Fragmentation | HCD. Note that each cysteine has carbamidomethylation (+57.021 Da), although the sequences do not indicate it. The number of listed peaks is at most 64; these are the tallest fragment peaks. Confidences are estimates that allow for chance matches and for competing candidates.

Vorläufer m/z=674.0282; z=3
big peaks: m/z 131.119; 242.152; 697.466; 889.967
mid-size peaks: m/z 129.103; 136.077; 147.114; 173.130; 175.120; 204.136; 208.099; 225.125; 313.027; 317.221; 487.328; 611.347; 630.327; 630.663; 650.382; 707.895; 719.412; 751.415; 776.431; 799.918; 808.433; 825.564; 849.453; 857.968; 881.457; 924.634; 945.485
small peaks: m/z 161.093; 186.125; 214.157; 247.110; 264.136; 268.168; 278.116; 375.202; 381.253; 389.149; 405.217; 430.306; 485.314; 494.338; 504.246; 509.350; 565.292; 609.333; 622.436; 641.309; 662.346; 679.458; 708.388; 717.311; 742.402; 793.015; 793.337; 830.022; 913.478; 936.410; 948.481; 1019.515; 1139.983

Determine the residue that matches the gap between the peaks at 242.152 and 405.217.
The match is tyrosine (Y): gap 163.065, residue mass 163.063.

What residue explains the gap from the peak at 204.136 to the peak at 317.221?
Measured gap 113.085 versus residue mass 113.084: a match to leucine or isoleucine (L/I).

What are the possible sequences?
LQYNSDNNM[+15.9949]VKPLGLLGK [99%]

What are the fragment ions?
y1 147.114; y2 204.136; y3 317.221; y4 430.306; y5 487.328; y7 697.466; y8 825.564; y9 924.634; y12^2 650.382; y13^2 707.895; y14^2 751.415; y15^2 808.433; y16^2 889.967; b2 242.152; b3 405.217; y1-H2O 129.103; y2-H2O 186.125; y14-CH4SO^2 719.412; y14-H2O^2 742.402; y15-CH4SO^2 776.431; y15-NH3^2 799.918; y16-CH4SO^2 857.968; y16-NH3^2 881.457; y17-NH3^2 945.485; b2-NH3 225.125; a2 214.157; int. PLG 268.168; int. YN 278.116; int. PLGL 381.253; int. PLGLL 494.338; Y immonium 136.077

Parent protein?
Retinoic acid early transcript 1E (RAET1E, Q8TD07), residues 62 to 79.